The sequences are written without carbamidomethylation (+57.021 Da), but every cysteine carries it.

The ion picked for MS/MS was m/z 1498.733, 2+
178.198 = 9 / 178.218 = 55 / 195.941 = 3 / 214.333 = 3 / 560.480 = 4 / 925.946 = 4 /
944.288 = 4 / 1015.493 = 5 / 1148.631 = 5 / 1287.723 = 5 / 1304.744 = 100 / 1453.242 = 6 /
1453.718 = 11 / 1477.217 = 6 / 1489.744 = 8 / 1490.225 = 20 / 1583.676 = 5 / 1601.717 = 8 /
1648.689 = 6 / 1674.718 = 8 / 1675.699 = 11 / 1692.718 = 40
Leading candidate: WTGRPTCRDTSCVDPPSVKNAHIVSR
Est. probability: 60%
Marked peaks: y12+ (1304.744); b14+ (1692.718); precursor-NH3++ (1490.225); b14-NH3+ (1675.699); b14-H2O+ (1674.718); precursor-H2O++ (1489.744); y12-NH3+ (1287.723); b8+ (1015.493)

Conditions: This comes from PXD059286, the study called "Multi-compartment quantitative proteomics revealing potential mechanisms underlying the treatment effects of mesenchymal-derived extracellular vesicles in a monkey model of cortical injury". The analysed material came from Macaca mulatta. Sample details: material: depleted plasma; health: cortical injury of primary motor cortex; time: 14 days after injury (before second infusion). The enzyme used for digestion was trypsin. Recorded with HCD fragmentation (instrument: Orbitrap Fusion Lumos).